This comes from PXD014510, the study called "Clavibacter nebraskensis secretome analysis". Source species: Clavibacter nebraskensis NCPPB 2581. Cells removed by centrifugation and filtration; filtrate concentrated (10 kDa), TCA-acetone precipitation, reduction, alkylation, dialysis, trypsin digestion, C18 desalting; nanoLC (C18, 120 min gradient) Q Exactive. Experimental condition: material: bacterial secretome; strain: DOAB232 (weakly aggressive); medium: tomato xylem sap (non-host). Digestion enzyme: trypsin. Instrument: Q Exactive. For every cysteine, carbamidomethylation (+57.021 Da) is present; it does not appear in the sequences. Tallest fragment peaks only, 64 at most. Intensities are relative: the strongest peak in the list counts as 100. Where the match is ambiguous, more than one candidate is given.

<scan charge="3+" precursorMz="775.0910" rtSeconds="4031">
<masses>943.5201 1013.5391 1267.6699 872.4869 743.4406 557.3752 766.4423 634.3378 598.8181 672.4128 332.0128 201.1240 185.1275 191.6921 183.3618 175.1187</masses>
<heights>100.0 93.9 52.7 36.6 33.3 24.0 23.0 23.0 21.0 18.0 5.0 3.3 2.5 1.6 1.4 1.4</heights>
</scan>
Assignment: SVDGTDRPALLAALAEADAVLVR
Estimated confidence: high, 90%
Modified residues: none; Measured neutral mass: 2322.251 Da
Annotation:
175.1187,y1
185.1275,int(AL)
557.3752,y5
598.8181,b12++
634.3378,b13++
672.4128,y6
743.4406,y7
872.4869,y8
943.5201,y9
1267.6699,b13